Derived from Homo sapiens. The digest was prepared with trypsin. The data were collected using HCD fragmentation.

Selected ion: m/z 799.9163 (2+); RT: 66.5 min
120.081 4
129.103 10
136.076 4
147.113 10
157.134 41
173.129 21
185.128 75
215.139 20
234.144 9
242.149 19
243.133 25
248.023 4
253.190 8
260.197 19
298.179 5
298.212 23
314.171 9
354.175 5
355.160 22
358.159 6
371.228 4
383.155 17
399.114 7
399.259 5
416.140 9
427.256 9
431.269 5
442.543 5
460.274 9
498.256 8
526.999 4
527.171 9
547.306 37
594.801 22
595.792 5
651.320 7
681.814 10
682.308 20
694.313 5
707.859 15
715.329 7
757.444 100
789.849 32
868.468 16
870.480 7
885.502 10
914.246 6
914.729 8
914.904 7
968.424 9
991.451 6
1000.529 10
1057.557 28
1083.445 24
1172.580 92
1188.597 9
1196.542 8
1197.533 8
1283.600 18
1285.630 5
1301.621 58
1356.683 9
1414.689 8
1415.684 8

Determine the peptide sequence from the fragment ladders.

The neutral mass calculated from the precursor m/z 799.9163 and charge 2+ is 1597.818 Da.

Starting from water plus a proton (19.018), the y series reads from the C-terminus:
y1 147.113: +128.095 = K
y2 260.197: +113.084 = L/I
y4 460.274: +200.077 = possibly A + E
y5 547.306: +87.032 = S
y7 757.444: +210.138 = possibly L/I + P
y8 885.502: +128.058 = Q
y9 1000.529: +115.027 = D
y10 1057.557: +57.028 = G
y11 1172.580: +115.023 = a gap consistent with D
y12 1301.621: +129.041 = E
The last y ion falls 297.20 short of MH+, which corresponds to a stretch that the mass alone does not identify

The b ions, taken from the N-terminus, build up from a proton (1.007):
b2 185.128: +184.121 = possibly A + L/I
b3 298.212: +113.084 = L/I
b4 427.256: +129.044 = E

Partial sequence: [gap 184.121]LE[gap 115.023]GDQ[gap 210.138]S[gap 200.077]LK. Each L may be isoleucine.

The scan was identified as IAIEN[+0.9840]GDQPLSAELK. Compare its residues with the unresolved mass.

184.121: IA, 184.121 by calculation
115.023: N[+0.9840], 115.027 by calculation
210.138: PL, 210.137 by calculation
200.077: AE, 200.080 by calculation
The whole peptide comes to 1597.820 Da, against 1597.818 measured.

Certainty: very strong, 99%
Ion assignments: y1 147.113, y2 260.197, y4 460.274, y5 547.306, y7 757.444, y8 885.502, y9 1000.529, y10 1057.557, y11 1172.580, y12 1301.621, y12 2+ 651.320, y13 2+ 707.859, b2 185.128, b3 298.212, b4 427.256, y1-H2O 129.103, y3-H2O 371.228, y12-H2O 1283.600, a2 157.134, a4 399.259, int(IE-CO) 215.139, int(IE) 243.133, int(AIE) 314.171, int(IEN[+0.9840]) 358.159, int(N[+0.9840]GDQ) 416.140, int(PLSAE) 498.256